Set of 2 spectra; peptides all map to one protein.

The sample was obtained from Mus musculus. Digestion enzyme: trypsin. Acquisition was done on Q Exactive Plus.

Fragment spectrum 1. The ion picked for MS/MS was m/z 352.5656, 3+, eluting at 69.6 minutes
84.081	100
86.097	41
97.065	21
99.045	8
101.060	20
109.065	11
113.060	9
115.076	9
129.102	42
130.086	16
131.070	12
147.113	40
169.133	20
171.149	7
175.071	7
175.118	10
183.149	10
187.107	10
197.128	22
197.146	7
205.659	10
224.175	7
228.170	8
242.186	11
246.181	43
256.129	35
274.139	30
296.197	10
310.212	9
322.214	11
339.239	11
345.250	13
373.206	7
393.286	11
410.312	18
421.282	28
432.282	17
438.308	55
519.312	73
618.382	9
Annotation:
147.113	y1 +K
246.181	y2 +V
345.250	y3 +V
432.282	y4 +S
519.312	y5 +S
618.382	y6 +V
242.186	b2 +KL
339.239	b3 +P
438.308	b4 +V
129.102	y1-H2O
130.086	y1-NH3
228.170	y2-H2O
224.175	b2-H2O
322.214	b3-NH3
421.282	b4-NH3
410.312	a4
169.133	int(PV-CO)
175.071	int(SS)
187.107	int(VS)
197.128	int(PV)
256.129	int(VSS-H2O)
274.139	int(VSS)
296.197	int(PVV)
310.212	int(LPV)
373.206	int(VVSS)
84.081	immonium K-NH3
86.097	immonium L/I
Match: KLPVVSSVVK (99%)

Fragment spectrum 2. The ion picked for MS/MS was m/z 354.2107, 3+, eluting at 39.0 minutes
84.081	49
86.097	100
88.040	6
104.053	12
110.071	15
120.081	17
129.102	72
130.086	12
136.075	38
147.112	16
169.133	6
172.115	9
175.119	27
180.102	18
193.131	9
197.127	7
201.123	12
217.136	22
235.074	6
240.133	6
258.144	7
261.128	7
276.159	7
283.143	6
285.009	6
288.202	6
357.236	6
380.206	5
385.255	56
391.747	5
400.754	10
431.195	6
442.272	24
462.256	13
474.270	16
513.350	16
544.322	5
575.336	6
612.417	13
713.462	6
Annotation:
175.119	y1 +R
288.202	y2 +L
385.255	y3 +P
193.131	y3++
513.350	y4 +K
612.417	y5 +V
713.462	y6 +T
357.236	y6++
400.754	y7++ +S
474.270	y8++ +M[Oxidation]
261.128	b2 +LM[Oxidation]
391.747	y7-H2O++
442.272	y8-CH4SO++
197.127	b2-CH4SO
431.195	b4-H2O
201.123	int(TV)
235.074	int(M[Oxidation]S)
84.081	immonium K-NH3
86.097	immonium L/I
104.053	immonium M
Match: LM[Oxidation]STVKPLR (99%)

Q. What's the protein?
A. Zinc finger CCCH domain-containing protein 14 (Zc3h14, Q8BJ05).

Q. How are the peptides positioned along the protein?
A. LMSTVKPLR (155-163), KLPVVSSVVK (295-304).

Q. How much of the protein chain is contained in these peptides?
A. They account for 19 of the protein's 735 residues (3%).